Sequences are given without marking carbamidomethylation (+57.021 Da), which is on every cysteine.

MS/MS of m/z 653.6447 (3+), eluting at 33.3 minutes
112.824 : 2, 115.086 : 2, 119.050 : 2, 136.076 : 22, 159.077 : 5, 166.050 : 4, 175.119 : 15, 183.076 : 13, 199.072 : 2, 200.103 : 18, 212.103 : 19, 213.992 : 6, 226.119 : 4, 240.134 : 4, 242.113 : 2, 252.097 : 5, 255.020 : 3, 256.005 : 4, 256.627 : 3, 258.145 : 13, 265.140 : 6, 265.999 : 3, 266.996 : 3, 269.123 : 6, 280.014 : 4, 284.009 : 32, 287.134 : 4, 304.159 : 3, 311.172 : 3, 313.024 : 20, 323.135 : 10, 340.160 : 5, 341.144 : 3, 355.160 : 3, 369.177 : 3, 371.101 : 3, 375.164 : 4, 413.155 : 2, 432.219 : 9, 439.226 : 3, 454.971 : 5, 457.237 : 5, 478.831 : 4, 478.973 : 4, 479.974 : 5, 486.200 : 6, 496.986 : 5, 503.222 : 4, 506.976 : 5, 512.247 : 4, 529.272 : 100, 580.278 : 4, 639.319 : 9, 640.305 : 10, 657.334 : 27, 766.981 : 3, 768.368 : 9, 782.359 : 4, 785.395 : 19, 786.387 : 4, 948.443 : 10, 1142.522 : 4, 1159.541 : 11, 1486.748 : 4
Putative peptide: AQSAVVDEPNYQQPQER
How sure: firm
PTMs: none; Theoretical neutral mass: 1957.9130 Da; Explained intensity: 71%; Bond coverage: 11 of 16; Protein match: Primary cilium assembly protein FAM149B1 (FAM149B1, Q96BN6); Location: 501-517; Protein's organism: Homo sapiens
Marked peaks:
ion	m/z
Y immonium	136.076
SA internal	159.077
y_1	175.119
b_2-NH3	183.076
b_2	200.103
PN internal	212.103
QP internal	226.119
SAV-H2O internal	240.134
y_4-NH3++	256.627
SAV internal	258.145
y_4++	265.140
b_3-H2O	269.123
b_3	287.134
y_2	304.159
b_4-H2O	340.160
b_4-NH3	341.144
PQE internal	355.160
PNY internal	375.164
y_3	432.219
b_5-H2O	439.226
b_5	457.237
PNYQ internal	503.222
y_4-NH3	512.247
y_4	529.272
y_9++	580.278
y_5-H2O	639.319
y_5-NH3	640.305
y_5	657.334
y_6-NH3	768.368
b_8-H2O	782.359
y_6	785.395
y_7	948.443
y_9-NH3	1142.522
y_9	1159.541

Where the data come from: Sample source (organism): Homo sapiens. Protease used: trypsin. For these spectra the fragmentation method was HCD.